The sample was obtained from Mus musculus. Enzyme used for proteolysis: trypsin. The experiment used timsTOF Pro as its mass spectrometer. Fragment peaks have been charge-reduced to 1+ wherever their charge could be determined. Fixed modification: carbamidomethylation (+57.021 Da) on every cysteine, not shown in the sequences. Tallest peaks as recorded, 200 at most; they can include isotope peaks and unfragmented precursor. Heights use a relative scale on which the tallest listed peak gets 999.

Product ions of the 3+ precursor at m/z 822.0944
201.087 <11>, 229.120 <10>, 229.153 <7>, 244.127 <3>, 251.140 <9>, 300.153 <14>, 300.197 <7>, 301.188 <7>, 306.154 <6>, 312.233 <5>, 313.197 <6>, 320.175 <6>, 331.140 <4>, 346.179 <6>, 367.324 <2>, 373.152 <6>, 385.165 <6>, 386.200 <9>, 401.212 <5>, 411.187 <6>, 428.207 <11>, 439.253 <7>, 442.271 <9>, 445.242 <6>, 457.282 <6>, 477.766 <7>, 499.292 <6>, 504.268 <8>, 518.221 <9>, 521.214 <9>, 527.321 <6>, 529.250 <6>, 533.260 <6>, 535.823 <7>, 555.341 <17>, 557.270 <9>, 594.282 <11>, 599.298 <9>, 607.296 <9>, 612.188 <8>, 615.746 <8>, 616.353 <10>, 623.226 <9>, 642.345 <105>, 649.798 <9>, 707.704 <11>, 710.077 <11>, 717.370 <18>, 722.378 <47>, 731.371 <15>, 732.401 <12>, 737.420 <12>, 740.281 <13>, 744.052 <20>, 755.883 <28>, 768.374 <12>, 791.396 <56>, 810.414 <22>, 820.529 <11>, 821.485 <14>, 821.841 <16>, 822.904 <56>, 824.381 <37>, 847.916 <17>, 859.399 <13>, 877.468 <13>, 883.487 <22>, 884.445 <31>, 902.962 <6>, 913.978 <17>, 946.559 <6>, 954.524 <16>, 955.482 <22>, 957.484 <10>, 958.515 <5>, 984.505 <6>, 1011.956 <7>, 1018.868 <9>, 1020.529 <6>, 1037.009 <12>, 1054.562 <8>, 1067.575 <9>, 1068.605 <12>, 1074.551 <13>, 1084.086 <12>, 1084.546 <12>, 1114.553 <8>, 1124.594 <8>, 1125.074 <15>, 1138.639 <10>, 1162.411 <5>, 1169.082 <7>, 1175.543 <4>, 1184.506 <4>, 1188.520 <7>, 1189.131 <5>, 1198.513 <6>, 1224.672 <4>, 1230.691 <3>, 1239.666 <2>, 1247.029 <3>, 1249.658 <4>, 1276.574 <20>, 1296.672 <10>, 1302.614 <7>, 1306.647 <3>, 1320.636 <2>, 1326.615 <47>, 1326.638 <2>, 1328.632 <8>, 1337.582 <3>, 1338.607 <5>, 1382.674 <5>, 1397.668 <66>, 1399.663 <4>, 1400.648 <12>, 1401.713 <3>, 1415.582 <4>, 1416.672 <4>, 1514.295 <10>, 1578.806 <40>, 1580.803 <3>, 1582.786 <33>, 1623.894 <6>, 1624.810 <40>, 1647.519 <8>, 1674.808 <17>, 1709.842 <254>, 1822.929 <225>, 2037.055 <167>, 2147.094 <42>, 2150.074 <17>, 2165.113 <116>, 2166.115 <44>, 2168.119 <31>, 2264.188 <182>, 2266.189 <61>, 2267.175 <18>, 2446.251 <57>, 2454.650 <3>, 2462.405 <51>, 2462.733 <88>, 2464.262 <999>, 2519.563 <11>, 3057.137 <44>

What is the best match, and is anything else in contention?
- AEVQK(+86.04)LQALANEQAATAHEVEK, 90%

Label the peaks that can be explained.
* 504.268 = y4
* 884.445 = y8
* 955.482 = y9 +A
* 1326.615 = y12 +NEQ
* 1397.668 = y13 +A
* 755.883 = y14^2 +L
* 791.396 = y15^2 +A
* 1709.842 = y16 +Q
* 1822.929 = y17 +L
* 2037.055 = y18 +K(+86.04)
* 2165.113 = y19 +Q
* 722.378 = y19^3
* 2264.188 = y20 +V
* 201.087 = b2 +AE
* 300.153 = b3 +V
* 642.345 = b5 +QK(+86.04)
* 883.487 = b7 +LQ
* 954.524 = b8 +A
* 477.766 = b8^2
* 1138.639 = b10 +LA
* 902.962 = y17-H2O^2
* 2147.094 = y19-H2O
* 1074.551 = y19-NH3^2
* 411.187 = b4-NH3
* 737.420 = b6-H2O
* 1037.009 = b19-NH3^2
* 2464.262 = prec
* 229.120 = int EV
* 244.127 = int AAT
* 527.321 = int K(+86.04)LQA
* 2166.115 = y19 M+1